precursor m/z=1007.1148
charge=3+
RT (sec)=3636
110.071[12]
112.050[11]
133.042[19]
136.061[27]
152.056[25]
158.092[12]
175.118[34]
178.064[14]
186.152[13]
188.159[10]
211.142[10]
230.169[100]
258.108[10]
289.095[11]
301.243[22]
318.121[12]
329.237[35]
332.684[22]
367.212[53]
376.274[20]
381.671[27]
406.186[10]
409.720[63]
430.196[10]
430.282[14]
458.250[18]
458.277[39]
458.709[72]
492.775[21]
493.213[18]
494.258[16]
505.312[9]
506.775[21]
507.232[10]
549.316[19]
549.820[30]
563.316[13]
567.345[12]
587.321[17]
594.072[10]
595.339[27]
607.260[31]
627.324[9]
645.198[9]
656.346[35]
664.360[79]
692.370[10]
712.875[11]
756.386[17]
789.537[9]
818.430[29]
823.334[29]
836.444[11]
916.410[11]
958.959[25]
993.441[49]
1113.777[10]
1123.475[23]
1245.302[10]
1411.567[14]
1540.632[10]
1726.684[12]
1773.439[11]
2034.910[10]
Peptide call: (tmt)-VEHS(ph)PGPPLADAEC(cam)QEGLSENSAC(cam)R
Certainty: highly likely, 90%
Elemental formula: C117[13C]4H193N35[15N]O48PS2
Precursor mass error: +5.8 ppm
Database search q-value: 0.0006
From protein: GON-4-like protein (GON4L, Q3T8J9)
Residues: 1265-1289
Measured neutral mass: 3018.323 Da
Order not shown by the fragments: P8-E16, G17-L18, S19-E20, A23-C24
Identified fragments:
230.17,whole tag
664.36,b4-98
458.71,b6^2
409.72,b6-98^2
993.44,y9
458.28,b2
329.24,b1
656.35,b11-98^2
175.12,y1
607.26,y5
818.43,b6-98
823.33,y7
595.34,b3
381.67,b4^2
332.68,b4-98^2
301.24,a1
506.78,b8-98^2
133.04,C(cam) immonium
493.21,y4
458.25,b7-98^2
756.39,b13-98^2
494.26,PPLAD internal
430.28,a2
563.32,b9-98^2
110.07,H immonium
318.12,y2-17
567.35,a3
158.09,y1-17
289.10,C(cam)Q internal
916.41,b6
430.20,b5^2
211.14,PL internal
406.19,y3
258.11,QE internal
507.23,b7^2

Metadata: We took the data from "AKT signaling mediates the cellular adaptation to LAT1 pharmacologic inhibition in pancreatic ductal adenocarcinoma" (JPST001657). Sampled organism(s): Homo sapiens. The protease here was trypsin. MS used: Q Exactive.